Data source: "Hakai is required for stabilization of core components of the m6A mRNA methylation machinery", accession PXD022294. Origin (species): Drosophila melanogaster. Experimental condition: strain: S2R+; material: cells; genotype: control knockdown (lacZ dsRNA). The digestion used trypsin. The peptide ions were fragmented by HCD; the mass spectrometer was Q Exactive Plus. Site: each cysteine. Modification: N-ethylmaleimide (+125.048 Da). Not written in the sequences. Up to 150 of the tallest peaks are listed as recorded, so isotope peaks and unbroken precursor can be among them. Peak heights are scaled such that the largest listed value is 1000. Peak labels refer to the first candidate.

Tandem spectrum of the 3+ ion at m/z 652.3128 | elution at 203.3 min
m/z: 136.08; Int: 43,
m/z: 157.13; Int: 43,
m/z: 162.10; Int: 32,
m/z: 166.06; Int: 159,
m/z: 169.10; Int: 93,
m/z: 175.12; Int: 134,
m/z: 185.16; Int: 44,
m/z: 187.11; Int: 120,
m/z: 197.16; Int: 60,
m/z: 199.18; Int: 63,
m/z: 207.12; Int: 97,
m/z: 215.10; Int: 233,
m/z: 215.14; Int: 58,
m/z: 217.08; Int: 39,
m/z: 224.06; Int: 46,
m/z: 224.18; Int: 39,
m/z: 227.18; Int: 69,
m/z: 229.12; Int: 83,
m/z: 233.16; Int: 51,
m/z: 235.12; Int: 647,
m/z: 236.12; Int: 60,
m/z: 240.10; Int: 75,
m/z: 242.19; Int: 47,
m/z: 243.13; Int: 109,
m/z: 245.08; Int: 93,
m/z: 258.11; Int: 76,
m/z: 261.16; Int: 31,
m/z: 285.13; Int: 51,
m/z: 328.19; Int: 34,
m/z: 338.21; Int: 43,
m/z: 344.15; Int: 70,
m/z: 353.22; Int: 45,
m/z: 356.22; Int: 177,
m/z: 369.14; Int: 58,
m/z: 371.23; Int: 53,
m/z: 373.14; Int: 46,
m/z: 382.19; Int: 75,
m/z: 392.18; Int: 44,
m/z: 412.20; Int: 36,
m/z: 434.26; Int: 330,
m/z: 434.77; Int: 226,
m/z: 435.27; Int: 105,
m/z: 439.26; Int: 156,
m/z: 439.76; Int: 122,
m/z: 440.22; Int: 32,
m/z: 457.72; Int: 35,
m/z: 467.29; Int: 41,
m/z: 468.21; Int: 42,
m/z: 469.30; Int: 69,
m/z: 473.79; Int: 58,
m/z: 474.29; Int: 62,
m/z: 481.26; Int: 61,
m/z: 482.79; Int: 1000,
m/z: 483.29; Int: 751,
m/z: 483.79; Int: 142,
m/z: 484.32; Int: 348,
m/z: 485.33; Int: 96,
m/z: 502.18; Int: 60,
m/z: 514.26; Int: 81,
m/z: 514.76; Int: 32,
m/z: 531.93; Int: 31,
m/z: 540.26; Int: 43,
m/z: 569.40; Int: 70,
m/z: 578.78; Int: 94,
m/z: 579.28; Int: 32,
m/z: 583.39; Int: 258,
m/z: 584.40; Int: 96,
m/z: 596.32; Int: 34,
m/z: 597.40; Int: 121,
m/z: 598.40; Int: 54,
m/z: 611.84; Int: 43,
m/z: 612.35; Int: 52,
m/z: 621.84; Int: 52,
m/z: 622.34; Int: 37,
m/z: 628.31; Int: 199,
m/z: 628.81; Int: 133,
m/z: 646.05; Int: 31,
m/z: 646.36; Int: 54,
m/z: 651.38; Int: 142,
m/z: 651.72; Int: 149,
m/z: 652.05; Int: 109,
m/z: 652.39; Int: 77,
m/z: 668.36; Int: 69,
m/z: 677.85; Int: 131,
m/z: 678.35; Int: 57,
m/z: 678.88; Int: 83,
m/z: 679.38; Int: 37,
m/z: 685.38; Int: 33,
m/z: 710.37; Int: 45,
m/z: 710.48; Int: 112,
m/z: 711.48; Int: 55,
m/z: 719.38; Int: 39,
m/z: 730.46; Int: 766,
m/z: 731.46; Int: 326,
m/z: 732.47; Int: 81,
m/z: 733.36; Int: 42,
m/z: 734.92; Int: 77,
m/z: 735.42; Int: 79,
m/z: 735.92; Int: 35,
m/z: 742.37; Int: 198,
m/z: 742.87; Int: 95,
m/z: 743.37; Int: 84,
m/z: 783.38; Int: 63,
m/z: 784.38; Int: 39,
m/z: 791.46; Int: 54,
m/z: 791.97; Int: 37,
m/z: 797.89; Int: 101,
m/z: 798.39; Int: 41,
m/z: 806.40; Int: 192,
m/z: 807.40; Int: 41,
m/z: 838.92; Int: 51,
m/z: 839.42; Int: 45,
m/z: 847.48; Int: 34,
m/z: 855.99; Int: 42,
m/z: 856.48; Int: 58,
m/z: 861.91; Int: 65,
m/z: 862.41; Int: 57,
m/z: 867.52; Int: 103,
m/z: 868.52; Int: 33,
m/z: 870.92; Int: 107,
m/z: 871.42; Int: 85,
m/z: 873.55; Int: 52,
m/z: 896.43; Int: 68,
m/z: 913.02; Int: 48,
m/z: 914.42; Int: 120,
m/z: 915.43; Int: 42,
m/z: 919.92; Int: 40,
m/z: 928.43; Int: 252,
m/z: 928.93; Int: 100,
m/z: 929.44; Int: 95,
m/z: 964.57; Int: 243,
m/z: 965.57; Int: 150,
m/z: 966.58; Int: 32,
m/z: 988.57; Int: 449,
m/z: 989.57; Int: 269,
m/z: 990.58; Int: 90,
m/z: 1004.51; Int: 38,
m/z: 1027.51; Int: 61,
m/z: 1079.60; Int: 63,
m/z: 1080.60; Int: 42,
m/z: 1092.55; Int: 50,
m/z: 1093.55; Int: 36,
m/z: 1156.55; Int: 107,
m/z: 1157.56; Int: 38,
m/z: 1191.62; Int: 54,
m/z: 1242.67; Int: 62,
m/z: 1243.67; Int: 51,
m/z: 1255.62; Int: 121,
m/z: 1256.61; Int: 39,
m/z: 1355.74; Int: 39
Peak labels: 175.12 (y1); 540.26 (y4); 668.36 (y5); 783.38 (y6); 914.42 (y7); 457.72 (y7++); 1027.51 (y8); 514.26 (y8++); 1156.55 (y9); 578.78 (y9++); 1255.62 (y10); 628.31 (y10++); 677.85 (y11++); 742.37 (y12++); 806.40 (y13++); 870.92 (y14++); 215.10 (b2); 344.15 (b3); 928.43 (b8); 719.38 (y6-CH4SO); 1092.55 (y9-CH4SO); 1191.62 (y10-CH4SO); 596.32 (y10-CH4SO++); 710.37 (y12-CH4SO++); 733.36 (y12-H2O++); 797.89 (y13-NH3++); 838.92 (y14-CH4SO++); 861.91 (y14-H2O++); 919.92 (y15-NH3++); 187.11 (a2); 328.19 (internal-EVV); 373.14 (internal-DEQ); 502.18 (internal-DEQE); 514.76 (y8++ 13C); 579.28 (y9++ 13C); 628.81 (y10++ 13C); 678.35 (y11++ 13C); 742.87 (y12++ 13C); 743.37 (y12++ 13C2); 784.38 (y6 13C); 798.39 (y13-NH3++ 13C); 839.42 (y14-CH4SO++ 13C); 862.41 (y14-H2O++ 13C); 871.42 (y14++ 13C); 915.43 (y7 13C); 929.44 (b8 13C); 1093.55 (y9-CH4SO 13C); 1157.56 (y9 13C); 1256.61 (y10 13C)
Best hit: VDEQEVVEIMDKFM(ox)AR
Confidence in the match: high
Molecular formula: C83H135N21O29S2; Theoretical neutral mass: 1953.9176 Da; Precursor mass error: -0.5 ppm; Cleavages seen: 12 of 15; Precursor neutral mass: 1953.917 Da
Probably co-isolated: KLELLLYDPHFVPVLR (3+, m/z 651.39): 242.19 (b2); 371.23 (b3); 484.32 (y4); 583.39 (y5); 597.40 (b5); 710.48 (b6); 730.46 (y6); 867.52 (y7); 873.55 (b7); 964.57 (y8); 988.57 (b8); 1079.60 (y9); 1242.67 (y10); 1355.74 (y11)